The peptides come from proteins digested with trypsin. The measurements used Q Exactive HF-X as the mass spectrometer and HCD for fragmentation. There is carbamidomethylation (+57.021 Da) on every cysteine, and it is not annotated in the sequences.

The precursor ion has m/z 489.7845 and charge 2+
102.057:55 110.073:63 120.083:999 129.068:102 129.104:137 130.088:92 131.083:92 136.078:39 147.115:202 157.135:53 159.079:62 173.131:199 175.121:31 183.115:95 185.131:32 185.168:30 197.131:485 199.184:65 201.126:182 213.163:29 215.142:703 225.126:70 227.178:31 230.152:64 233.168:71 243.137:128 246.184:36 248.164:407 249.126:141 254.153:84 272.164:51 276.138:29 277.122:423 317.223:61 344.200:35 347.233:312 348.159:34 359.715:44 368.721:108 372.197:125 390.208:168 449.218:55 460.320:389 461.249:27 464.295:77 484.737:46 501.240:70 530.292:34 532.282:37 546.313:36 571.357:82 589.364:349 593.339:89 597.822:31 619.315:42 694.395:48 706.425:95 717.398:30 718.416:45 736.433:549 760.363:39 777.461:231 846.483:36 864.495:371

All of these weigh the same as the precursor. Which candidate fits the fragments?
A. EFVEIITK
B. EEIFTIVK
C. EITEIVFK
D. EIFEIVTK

Choose D, EIFEIVTK. Matched b and y ion counts: 3 for A, 3 for B, 4 for C and 9 for D.

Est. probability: 99%
Ions assigned: 120.08 immonium F, 215.14 a2, 736.43 y6, 277.12 int. FE, 248.16 y2, 460.32 y4, 589.36 y5, 347.23 y3, 147.12 y1, 390.21 b3, 249.13 int. FE-CO, 129.10 y1-H2O, 243.14 b2, 372.20 b3-H2O, 368.72 y6++, 130.09 y1-NH3, 571.36 y5-H2O, 225.13 b2-H2O, 501.24 b4-H2O, 230.15 y2-H2O, 102.06 a1, 359.72 y6-H2O++, 185.17 int. IV-CO, 213.16 int. IV
Probably co-isolated: ISAIEFAVK (2+), giving 201.13 b2, 246.18 y2, 272.16 b3, 317.22 y3, 464.30 y4, 593.34 y5, 706.43 y6, 777.46 y7, 864.50 y8